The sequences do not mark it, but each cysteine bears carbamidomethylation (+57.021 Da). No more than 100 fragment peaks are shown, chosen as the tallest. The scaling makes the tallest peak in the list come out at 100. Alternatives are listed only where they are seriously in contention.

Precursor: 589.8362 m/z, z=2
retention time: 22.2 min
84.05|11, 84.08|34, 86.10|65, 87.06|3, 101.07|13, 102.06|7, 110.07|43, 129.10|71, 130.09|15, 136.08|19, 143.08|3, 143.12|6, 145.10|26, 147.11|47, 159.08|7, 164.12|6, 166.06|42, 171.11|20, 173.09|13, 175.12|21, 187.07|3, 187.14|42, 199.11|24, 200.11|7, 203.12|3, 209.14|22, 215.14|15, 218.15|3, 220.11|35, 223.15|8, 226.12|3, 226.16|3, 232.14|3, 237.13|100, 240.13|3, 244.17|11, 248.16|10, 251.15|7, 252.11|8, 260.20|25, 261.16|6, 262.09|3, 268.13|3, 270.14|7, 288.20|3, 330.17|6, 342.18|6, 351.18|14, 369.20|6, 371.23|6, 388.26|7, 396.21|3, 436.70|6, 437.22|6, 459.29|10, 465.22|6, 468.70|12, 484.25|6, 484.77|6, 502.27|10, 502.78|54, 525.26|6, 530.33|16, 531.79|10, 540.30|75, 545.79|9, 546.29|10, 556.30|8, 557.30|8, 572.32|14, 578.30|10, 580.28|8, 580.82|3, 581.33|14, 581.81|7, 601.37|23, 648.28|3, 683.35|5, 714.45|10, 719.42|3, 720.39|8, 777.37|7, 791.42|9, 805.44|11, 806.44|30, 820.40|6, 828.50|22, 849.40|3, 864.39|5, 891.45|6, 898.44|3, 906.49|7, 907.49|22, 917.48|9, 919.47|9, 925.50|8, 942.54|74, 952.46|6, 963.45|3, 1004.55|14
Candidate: VHNNLAAAQLK (0.99)
Mods: none | Chemical formula: C51H87N17O15 | Bond coverage: 10 of 10 | Protein match: peptidylprolyl isomerase (100679156, A0A7M7H695) | Position in protein: 243-253 | Species: Nasonia vitripennis
Matched peaks: 147.11 y1, 260.20 y2, 388.26 y3, 459.29 y4, 530.33 y5, 601.37 y6, 714.45 y7, 828.50 y8, 942.54 y9, 540.30 y10++, 237.13 b2, 351.18 b3, 465.22 b4, 578.30 b5, 720.39 b7, 791.42 b8, 396.21 b8++, 919.47 b9, 129.10 y1-H2O, 130.09 y1-NH3, 371.23 y3-NH3, 925.50 y9-NH3, 531.79 y10-NH3++, 209.14 a2, 437.22 a4, 581.33 p-NH3++, 143.08 int. AA, 252.11 int. HN, 342.18 int. NNL, 84.05 Q-NH3 immonium, 84.08 K-NH3 immonium, 86.10 L/I immonium, 87.06 N immonium, 101.07 Q immonium, 110.07 H immonium

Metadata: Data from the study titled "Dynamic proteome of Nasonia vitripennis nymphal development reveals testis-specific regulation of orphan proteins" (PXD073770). Sampled organism(s): Nasonia vitripennis. Proteolysis: trypsin. What were the spectra measured on? Q Exactive HF.